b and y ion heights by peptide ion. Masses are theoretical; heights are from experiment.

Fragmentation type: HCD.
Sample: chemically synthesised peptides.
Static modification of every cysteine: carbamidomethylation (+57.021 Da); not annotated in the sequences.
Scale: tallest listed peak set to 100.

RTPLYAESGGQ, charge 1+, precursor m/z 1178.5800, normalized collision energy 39
[147.076,62] y1
[204.098,54] y2
[258.156,100] b2
[261.119,31] y3
[348.151,54] y4
[468.293,38] b4
[477.194,15] y5
[548.231,23] y6
[631.356,31] b5
[702.393,19] b6
[711.294,12] y7
[831.436,65] b7
[921.431,35] y9
[975.489,15] b9
[1032.511,65] b10

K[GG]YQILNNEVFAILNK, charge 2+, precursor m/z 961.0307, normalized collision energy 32
[147.113,19] y1
[261.156,71] y2
[374.240,100] y3
[406.208,43] b2
[487.324,36] y4
[534.267,71] b3
[558.361,38] y5
[647.351,42] b4
[705.429,54] y6
[760.435,27] b5
[804.498,19] y7
[874.478,13] b6
[933.540,19] y8
[988.521,9] b7
[1047.583,14] y9
[1117.564,14] b8
[1161.626,47] y10
[1216.632,17] b9
[1274.710,63] y11
[1363.700,14] b10
[1387.794,30] y12
[1434.738,18] b11

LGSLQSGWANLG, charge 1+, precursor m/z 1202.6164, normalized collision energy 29
[189.123,5] y2
[258.145,27] b3
[303.166,10] y3
[371.229,11] b4
[374.203,8] y4
[499.287,31] b5
[560.283,11] y5
[586.320,20] b6
[643.341,26] b7
[704.336,23] y7
[829.420,50] b8
[832.395,19] y8
[900.457,78] b9
[1014.500,63] b10
[1127.584,100] b11